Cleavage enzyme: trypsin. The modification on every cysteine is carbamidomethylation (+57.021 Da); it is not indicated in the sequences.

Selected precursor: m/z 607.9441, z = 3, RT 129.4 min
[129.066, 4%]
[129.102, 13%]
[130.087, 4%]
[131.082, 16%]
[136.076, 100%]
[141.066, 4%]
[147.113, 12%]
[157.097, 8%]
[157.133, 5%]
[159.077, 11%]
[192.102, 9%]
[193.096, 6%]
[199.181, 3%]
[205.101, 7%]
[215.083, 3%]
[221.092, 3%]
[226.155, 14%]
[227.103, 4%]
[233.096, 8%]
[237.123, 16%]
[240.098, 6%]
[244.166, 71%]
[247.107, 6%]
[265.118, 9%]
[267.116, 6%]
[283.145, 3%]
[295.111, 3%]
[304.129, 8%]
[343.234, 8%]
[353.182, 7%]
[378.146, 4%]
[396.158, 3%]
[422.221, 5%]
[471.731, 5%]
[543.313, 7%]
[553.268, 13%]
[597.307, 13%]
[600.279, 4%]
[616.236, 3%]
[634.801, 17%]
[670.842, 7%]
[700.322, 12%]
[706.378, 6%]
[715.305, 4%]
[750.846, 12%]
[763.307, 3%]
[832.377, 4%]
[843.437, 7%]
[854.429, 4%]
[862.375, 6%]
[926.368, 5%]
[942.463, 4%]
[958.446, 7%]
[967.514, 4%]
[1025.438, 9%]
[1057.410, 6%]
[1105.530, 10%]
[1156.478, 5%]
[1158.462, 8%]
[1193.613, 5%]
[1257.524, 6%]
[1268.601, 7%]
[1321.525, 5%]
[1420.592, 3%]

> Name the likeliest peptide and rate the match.
- GTYTMYFDHYAEVPK (confident)

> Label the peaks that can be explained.
imm. Y (136.076); y2 (244.166); y10^2+ (634.801); internal TY-28 (237.123); a2 (131.082); y2-18 (226.155); y9^2+ (553.268); y1-18 (129.102); y12^2+ (750.846); y1 (147.113); y11^2+ (700.322); b2 (159.077); y9 (1105.530); internal TY (265.118); b3-18 (304.129); y3 (343.234); internal TM (233.096); internal TM-28 (205.101); y7 (843.437); y5 (543.313); y10 (1268.601); y6 (706.378); internal TY-18 (247.107); internal MY-28 (267.116); y7^2+ (422.221); y13^2+ (832.377); internal YTM-18 (378.146); b2-18 (141.066); y1-17 (130.087); internal MY (295.111); internal YTM (396.158)